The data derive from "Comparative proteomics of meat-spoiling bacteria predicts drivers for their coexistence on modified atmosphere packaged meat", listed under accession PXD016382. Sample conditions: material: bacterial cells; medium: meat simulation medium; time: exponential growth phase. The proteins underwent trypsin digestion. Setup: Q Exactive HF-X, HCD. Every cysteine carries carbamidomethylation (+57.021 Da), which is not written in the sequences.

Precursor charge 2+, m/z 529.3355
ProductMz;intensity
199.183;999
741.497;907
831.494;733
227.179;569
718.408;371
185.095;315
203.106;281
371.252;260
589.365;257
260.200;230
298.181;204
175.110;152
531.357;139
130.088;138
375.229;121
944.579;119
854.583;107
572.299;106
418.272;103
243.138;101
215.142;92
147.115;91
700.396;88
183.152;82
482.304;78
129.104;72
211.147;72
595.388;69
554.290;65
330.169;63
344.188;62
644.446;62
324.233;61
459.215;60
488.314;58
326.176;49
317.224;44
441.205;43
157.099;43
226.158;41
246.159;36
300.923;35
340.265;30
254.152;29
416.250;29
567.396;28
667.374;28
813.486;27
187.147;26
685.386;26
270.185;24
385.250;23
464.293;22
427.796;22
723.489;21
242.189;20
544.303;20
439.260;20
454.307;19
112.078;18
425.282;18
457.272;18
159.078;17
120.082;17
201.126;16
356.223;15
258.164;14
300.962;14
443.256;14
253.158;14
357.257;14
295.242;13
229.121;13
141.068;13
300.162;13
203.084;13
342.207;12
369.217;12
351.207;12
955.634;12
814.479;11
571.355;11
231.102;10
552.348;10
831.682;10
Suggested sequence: LLIETIDLK
Chance of being right: 80%
Also possible: LLIETLDLK (confidence 15%)
I/L variants: identical fragment masses.
Precursor neutral mass: 1056.656 Da
Interpreted peaks, assuming the first:
199.183	a2
831.494	y7
227.179	b2
718.408	y6
589.365	y5
260.200	y2
130.088	y1-NH3
375.229	y3
944.579	y8
243.138	int IE
215.142	int TI
147.115	y1
700.396	y6-H2O
129.104	y1-H2O
330.169	int TID
344.188	int IET
459.215	int ETID
488.314	y4
326.176	int IET-H2O
340.265	b3
416.250	y7(2+)
813.486	y7-H2O
187.147	int TI-CO
242.189	y2-H2O
457.272	int LIET
201.126	int ID-CO
356.223	int LIE
443.256	int TIDL
229.121	int ID
342.207	int IDL
571.355	y5-H2O
231.102	int ET
552.348	b5-H2O
Likely also present: TTIPILTGIK (2+, m/z 528.84): b2 203.106, y3 317.224, y4 418.272, y5 531.357, y6 644.446, y7 741.497, y8 854.583, y9 955.634